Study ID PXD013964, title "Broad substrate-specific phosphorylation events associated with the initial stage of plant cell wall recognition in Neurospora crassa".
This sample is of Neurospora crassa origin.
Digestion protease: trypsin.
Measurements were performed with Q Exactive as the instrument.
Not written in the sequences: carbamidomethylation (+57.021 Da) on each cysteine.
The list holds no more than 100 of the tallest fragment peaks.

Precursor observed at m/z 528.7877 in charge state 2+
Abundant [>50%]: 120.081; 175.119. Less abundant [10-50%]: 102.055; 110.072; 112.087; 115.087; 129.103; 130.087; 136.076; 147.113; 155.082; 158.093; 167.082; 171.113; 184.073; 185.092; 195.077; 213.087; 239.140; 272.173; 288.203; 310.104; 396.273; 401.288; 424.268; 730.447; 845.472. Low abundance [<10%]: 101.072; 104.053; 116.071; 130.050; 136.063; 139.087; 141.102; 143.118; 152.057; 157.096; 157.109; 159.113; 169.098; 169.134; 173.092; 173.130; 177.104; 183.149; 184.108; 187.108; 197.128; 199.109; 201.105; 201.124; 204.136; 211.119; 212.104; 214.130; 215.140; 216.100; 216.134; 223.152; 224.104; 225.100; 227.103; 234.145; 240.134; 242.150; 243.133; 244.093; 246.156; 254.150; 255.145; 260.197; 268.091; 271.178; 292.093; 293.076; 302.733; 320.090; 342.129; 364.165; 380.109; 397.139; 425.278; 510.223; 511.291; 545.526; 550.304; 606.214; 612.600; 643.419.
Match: NPDSLELLR
Certainty: 99%
PTMs: none; Theoretical neutral mass: 1055.5611 Da; Explained intensity: 29%; Cleavages seen: 6 of 8; From protein: argininosuccinate lyase (arg-10, Q7S4I8); Protein's organism: Neurospora crassa; Observed mass: 1055.561 Da; Stretches of unproven order: N1-P2, L5-E6
Annotated peaks:
| m/z | ion |
|---|---|
| 102.055 | imm. E |
| 112.087 | imm. R-NH3 |
| 157.109 | y1-H2O |
| 158.093 | y1-NH3 |
| 175.119 | y1 |
| 184.108 | a2 |
| 195.077 | b2-NH3 |
| 212.104 | b2 |
| 271.178 | y2-NH3 |
| 288.203 | y2 |
| 310.104 | b3-NH3 |
| 397.139 | b4-NH3 |
| 401.288 | y3 |
| 510.223 | b5-NH3 |
| 643.419 | y5 |
| 730.447 | y6 |
| 845.472 | y7 |